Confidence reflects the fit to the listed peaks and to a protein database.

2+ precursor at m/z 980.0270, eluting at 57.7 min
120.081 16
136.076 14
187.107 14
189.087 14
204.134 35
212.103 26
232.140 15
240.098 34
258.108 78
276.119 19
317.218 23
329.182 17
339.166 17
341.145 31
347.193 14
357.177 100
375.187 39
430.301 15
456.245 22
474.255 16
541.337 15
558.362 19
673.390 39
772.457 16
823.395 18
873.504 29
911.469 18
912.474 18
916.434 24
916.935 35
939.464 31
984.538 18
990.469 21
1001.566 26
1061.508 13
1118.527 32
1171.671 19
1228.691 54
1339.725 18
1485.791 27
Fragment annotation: nothing assigned
Leading candidate: no peptide assigned

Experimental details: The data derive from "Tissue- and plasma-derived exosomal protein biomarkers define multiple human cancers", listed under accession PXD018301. The study's record names Homo sapiens and Mus musculus. Sample details: strain: 4T1 (breast cancer cell line); material: exosomes from cell culture supernatant; extract: sequential ultracentrifugation, tryptic digest. Digestion was done with trypsin. Fragmentation: HCD.